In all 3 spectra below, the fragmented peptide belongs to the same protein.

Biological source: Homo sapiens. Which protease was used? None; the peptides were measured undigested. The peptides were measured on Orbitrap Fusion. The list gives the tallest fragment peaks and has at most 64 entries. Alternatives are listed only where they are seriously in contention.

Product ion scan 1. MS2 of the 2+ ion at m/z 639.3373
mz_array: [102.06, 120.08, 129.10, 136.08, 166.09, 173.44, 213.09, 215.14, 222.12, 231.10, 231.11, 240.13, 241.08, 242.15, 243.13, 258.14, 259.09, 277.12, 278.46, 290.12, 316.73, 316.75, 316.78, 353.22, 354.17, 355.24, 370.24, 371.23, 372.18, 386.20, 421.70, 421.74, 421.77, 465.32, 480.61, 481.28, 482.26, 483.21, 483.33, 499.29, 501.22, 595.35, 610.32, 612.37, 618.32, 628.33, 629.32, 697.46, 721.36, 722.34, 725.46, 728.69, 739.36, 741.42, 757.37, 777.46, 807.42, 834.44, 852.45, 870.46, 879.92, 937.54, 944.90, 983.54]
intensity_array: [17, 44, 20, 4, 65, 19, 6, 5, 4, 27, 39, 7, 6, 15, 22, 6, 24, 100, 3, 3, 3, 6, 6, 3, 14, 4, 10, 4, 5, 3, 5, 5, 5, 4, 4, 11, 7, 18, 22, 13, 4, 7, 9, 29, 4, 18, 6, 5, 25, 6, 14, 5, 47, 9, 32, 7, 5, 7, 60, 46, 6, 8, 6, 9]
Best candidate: EELEKQLIEF (secure)
Peaks accounted for: 102.06 a1; 120.08 immonium F; 166.09 y1; 215.14 int(EL-CO); 231.10 a2; 240.13 int(EK-H2O); 241.08 b2-H2O; 242.15 int(QL); 243.13 int(EL); 258.14 int(EK); 259.09 b2; 277.12 y2-H2O; 353.22 int(LEK-H2O); 354.17 b3-H2O; 355.24 int(QLI); 370.24 int(KQL); 371.23 int(LEK); 372.18 b3; 386.20 int(EKQ); 483.21 b4-H2O; 483.33 int(KQLI); 499.29 int(LEKQ); 501.22 b4; 629.32 b5; 739.36 b6-H2O; 757.37 b6; 777.46 y6; 852.45 b7-H2O; 870.46 b7; 983.54 b8

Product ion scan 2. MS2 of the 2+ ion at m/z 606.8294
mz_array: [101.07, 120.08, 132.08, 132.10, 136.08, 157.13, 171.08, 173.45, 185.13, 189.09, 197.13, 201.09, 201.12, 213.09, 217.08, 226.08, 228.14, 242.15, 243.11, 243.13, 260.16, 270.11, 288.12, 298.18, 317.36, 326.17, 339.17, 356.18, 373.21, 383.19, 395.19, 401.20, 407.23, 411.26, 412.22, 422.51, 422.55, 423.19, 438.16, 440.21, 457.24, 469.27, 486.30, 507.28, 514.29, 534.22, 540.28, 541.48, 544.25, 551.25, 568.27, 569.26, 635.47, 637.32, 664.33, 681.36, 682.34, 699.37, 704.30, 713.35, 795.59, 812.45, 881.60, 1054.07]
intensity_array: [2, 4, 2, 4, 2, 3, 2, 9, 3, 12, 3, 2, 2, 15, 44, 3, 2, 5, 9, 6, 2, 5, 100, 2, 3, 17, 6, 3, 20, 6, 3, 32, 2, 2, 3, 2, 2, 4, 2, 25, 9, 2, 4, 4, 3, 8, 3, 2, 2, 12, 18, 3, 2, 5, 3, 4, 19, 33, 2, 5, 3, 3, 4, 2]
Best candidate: SEALIPDLNQI (secure)
Peaks accounted for: 101.07 immonium Q; 132.10 y1; 157.13 int(AL-CO); 185.13 int(AL); 189.09 a2; 201.09 int(EA); 213.09 int(PD); 217.08 b2; 228.14 int(LN); 242.15 y2-H2O; 243.11 int(NQ); 243.13 y2-NH3; 260.16 y2; 270.11 b3-H2O; 288.12 b3; 326.17 int(IPD); 373.21 a4; 383.19 b4-H2O; 401.20 b4; 440.21 int(PDLN); 486.30 a5; 514.29 b5; 568.27 int(PDLNQ); 681.36 y6-H2O; 682.34 y6-NH3; 699.37 y6; 812.45 y7

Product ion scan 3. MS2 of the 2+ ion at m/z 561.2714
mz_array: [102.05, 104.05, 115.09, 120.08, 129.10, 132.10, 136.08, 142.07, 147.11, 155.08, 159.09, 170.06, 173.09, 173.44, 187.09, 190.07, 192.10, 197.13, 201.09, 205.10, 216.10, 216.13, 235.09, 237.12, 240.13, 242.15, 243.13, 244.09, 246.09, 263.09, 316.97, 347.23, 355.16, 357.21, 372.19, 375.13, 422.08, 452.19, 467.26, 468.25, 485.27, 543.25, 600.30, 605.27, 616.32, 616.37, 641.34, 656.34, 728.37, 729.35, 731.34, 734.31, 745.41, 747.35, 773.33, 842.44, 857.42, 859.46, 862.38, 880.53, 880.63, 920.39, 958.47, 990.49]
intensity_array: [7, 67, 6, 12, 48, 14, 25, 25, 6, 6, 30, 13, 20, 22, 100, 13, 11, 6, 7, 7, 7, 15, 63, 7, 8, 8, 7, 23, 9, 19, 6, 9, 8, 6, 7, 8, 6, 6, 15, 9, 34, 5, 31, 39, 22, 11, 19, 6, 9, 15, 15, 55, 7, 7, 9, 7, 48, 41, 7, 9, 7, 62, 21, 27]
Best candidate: MMNEKLDQL (secure)
Peaks accounted for: 102.05 immonium E; 104.05 immonium M; 132.10 y1; 235.09 a2; 242.15 y2-H2O; 243.13 y2-NH3; 263.09 b2; 357.21 int(KLD); 372.19 int(NEK); 375.13 int(MNE); 485.27 int(NEKL); 616.37 y5; 729.35 b6-H2O; 745.41 y6; 747.35 b6; 842.44 y7-NH3; 859.46 y7; 862.38 b7; 990.49 y8

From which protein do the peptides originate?
Protein Hook homolog 1 (HOOK1, Q9UJC3).

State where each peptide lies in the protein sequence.
SEALIPDLNQI (98-108), MMNEKLDQL (224-232), EELEKQLIEF (276-285).

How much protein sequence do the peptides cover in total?
Residue count: 30 covered of 728 total (4%).